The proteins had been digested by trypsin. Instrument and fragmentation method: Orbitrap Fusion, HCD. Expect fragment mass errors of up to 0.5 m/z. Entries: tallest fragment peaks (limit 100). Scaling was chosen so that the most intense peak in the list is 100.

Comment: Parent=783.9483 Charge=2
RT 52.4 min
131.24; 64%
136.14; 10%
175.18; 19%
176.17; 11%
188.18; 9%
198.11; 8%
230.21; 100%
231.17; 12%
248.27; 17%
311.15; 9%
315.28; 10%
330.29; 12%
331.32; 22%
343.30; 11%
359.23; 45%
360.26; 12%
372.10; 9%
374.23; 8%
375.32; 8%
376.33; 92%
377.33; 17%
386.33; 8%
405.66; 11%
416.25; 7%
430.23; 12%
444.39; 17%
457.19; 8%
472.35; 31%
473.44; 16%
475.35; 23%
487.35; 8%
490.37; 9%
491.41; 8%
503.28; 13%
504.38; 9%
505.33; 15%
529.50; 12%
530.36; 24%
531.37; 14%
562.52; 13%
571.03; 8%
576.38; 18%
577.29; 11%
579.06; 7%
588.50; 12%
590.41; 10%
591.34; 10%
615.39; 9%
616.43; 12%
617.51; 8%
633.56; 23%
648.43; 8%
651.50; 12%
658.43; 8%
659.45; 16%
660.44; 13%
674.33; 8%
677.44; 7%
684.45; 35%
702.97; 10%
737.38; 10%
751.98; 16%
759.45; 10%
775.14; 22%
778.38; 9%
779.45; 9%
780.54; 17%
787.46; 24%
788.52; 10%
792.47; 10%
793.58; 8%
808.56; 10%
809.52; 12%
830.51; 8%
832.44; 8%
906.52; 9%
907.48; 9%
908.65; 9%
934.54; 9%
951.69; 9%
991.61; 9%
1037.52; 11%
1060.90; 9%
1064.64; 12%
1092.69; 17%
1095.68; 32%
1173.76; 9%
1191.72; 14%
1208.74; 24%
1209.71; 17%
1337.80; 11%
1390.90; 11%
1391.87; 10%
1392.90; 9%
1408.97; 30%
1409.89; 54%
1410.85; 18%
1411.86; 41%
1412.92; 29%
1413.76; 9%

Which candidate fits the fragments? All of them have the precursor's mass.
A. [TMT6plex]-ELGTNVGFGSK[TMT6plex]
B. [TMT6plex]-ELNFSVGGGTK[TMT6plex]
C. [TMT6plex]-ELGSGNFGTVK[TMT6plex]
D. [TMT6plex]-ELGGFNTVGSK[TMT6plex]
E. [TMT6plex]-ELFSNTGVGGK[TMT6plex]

It's C: [TMT6plex]-ELGSGNFGTVK[TMT6plex].

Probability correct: 0.99
Identified fragments: y1 +K[TMT6plex] at 376.33 | y2 +V at 475.35 | y3 +T at 576.38 | y4 +G at 633.56 | y5 +F at 780.54 | y7 +GN at 951.69 | y9 +GS at 1095.68 | y10 +L at 1208.74 | b1 +[TMT6plex]-E at 359.23 | b2 +L at 472.35 | b3 +G at 529.50 | b4 +S at 616.43 | b6 +GN at 787.46 | b7 +F at 934.54 | b8 +G at 991.61 | b9 +T at 1092.69 | b10 +V at 1191.72 | a1 at 331.32 | a2 at 444.39 | a4 at 588.50 | a9 at 1064.64 | prec-H2O²⁺ at 775.14 | b1 M+1 at 360.26 | y1 M+1 at 377.33 | b6 M+1 at 788.52 | y10 M+1 at 1209.71